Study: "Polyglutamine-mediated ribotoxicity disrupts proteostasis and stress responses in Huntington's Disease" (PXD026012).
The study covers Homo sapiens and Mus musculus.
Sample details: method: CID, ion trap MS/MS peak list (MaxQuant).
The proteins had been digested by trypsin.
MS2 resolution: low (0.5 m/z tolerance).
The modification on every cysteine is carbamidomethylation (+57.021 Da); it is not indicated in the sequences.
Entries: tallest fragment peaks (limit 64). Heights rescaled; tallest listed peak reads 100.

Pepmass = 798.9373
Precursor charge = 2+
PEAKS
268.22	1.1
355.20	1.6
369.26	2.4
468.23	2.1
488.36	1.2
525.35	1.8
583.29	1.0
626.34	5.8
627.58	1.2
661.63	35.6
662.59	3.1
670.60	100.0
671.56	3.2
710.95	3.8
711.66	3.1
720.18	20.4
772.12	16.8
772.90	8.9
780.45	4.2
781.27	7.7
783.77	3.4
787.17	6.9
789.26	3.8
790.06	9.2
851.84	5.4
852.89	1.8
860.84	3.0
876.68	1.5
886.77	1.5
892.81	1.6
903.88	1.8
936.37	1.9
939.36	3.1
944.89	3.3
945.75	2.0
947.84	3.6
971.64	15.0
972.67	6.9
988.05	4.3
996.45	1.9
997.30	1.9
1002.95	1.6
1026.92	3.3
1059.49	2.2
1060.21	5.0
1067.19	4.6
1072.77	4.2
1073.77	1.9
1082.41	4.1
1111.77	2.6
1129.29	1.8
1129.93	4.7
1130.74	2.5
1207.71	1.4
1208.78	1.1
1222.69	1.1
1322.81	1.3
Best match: [+43.0058]-DVPLGTPLCIIVEK (probable)
Modifications: carbamylation on the N-terminus
Elemental formula: C71H121N17O22S
Calculated mass: 1595.8593 Da
Mass error: +0.5 ppm
Share of listed intensity explained: 58%
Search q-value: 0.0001
Organism: Homo sapiens
Assignments:
468.23	b_4
488.36	y_4
626.34	b_6
661.63	y_12-H2O^2+
670.60	y_12^2+
720.18	y_13^2+
790.06	precursor-H2O^2+
971.64	y_8
972.67	y_8 iso1
1072.77	y_9
1073.77	y_9 iso1
1111.77	y_10-H2O